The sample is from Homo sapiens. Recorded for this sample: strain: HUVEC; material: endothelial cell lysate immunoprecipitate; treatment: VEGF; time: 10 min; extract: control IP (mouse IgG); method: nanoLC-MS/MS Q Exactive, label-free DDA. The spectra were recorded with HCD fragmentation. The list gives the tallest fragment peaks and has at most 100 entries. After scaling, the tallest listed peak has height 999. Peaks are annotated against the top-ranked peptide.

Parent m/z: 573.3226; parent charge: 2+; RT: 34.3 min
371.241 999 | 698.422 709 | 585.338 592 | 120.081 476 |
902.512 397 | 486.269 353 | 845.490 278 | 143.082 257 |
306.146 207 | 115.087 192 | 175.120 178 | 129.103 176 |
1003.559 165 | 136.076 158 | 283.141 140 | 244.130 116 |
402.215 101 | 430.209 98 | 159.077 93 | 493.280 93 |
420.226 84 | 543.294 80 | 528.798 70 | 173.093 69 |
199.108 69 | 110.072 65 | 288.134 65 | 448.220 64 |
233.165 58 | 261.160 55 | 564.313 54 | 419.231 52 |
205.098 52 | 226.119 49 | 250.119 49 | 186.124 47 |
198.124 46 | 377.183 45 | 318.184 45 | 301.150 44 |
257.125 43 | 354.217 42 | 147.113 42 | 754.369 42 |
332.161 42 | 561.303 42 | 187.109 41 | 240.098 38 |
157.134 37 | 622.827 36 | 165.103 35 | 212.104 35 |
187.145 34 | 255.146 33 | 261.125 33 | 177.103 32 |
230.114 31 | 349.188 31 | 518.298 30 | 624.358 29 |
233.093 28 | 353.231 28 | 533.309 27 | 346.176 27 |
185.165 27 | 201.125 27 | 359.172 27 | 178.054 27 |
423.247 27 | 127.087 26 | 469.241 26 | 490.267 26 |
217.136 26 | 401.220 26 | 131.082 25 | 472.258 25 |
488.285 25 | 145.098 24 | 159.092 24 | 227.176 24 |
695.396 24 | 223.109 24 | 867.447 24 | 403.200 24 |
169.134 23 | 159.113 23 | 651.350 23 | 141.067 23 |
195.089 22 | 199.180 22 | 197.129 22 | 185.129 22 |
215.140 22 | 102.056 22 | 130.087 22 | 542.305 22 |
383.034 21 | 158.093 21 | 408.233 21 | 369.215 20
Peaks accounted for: 175.120 = y1 +R; 371.241 = y3 +PV; 486.269 = y4 +D; 585.338 = y5 +V; 698.422 = y6 +L; 845.490 = y7 +F; 423.247 = y7 2+; 902.512 = y8 +G; 1003.559 = y9 +T; 143.082 = b2 +AA; 244.130 = b3 +T; 301.150 = b4 +G; 448.220 = b5 +F; 561.303 = b6 +L; 158.093 = y1-NH3; 353.231 = y3-H2O; 354.217 = y3-NH3; 469.241 = y4-NH3; 493.280 = y9-H2O 2+; 528.798 = y10-H2O 2+; 226.119 = b3-H2O; 283.141 = b4-H2O; 430.209 = b5-H2O; 543.294 = b6-H2O; 115.087 = a2; 420.226 = a5; 533.309 = a6; 564.313 = p-H2O 2+; 131.082 = int TG-CO; 141.067 = int TG-H2O; 145.098 = int AT-CO; 159.077 = int TG; 169.134 = int PV-CO; 173.093 = int AT; 177.103 = int GF-CO; 197.129 = int PV; 205.098 = int GF; 212.104 = int ATG-H2O; 230.114 = int ATG; 233.165 = int FL-CO; 261.160 = int FL; 288.134 = int TGF-H2O; 306.146 = int TGF; 318.184 = int GFL; 377.183 = int ATGF; 419.231 = int TGFL; 120.081 = imm F
Suggested sequence: AATGFLVDPVR, 99%
PTMs: none
Molecular formula: C52H84N14O15
Precursor error: +5.7 ppm
Cleavages seen: 8 of 10
Taxon: Homo sapiens
Neutral mass: 1144.631 Da